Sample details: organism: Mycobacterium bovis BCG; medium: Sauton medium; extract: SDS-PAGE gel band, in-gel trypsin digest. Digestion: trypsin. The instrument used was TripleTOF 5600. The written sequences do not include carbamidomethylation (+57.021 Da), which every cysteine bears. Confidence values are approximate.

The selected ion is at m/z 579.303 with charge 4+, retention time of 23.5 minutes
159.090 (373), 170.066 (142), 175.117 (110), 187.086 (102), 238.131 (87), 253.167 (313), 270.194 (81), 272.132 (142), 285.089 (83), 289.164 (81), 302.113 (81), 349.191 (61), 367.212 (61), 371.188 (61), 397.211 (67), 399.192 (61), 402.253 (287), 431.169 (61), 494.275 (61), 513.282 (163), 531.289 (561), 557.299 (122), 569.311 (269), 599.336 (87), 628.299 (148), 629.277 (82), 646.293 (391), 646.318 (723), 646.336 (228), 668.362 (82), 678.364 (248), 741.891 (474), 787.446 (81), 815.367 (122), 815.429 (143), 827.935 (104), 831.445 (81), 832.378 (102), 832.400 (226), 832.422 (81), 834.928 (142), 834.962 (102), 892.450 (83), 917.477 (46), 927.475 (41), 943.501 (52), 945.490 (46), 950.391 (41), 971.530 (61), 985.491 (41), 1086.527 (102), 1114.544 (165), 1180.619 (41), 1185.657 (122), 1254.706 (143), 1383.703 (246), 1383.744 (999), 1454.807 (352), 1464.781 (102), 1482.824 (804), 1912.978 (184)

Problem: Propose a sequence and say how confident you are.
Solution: IRPSDVYRPIGEVWDEINR
Probability correct: 0.99
Other possibilities: none in contention

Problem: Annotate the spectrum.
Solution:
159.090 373 imm(W)
170.066 142 n/a
175.117 110 y1
187.086 102 n/a
238.131 87 n/a
253.167 313 b2-NH3
270.194 81 b2
272.132 142 y2-NH3
285.089 83 n/a
289.164 81 y2
302.113 81 internal WD
349.191 61 n/a
367.212 61 n/a
371.188 61 n/a
397.211 67 internal PIGE
399.192 61 internal PSDV
402.253 287 y3
431.169 61 n/a
494.275 61 b8++
513.282 163 y4-H2O
531.289 561 y4
557.299 122 n/a
569.311 269 b5
599.336 87 b10++
628.299 148 y5-H2O
629.277 82 y5-NH3
646.293 391 n/a
646.318 723 y5
646.336 228 n/a
668.362 82 b6
678.364 248 n/a
741.891 474 n/a
787.446 81 n/a
815.367 122 y6-NH3
815.429 143 n/a
827.935 104 n/a
831.445 81 b7
832.378 102 n/a
832.400 226 y6
832.422 81 n/a
834.928 142 n/a
834.962 102 b14++
892.450 83 b15++
917.477 46 n/a
927.475 41 n/a
943.501 52 n/a
945.490 46 n/a
950.391 41 n/a
971.530 61 n/a
985.491 41 n/a
1086.527 102 n/a
1114.544 165 n/a
1180.619 41 n/a
1185.657 122 n/a
1254.706 143 b11
1383.703 246 n/a
1383.744 999 b12
1454.807 352 n/a
1464.781 102 b13-H2O
1482.824 804 b13
1912.978 184 b16

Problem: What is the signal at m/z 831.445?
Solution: The m/z 831.445 peak is b7, meaning the first 7 residues (IRPSDVY), charge 1+.

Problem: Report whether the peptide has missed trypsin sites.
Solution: The peptide contains none.

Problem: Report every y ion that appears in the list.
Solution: y1, y2, y3, y4, y5 and y6.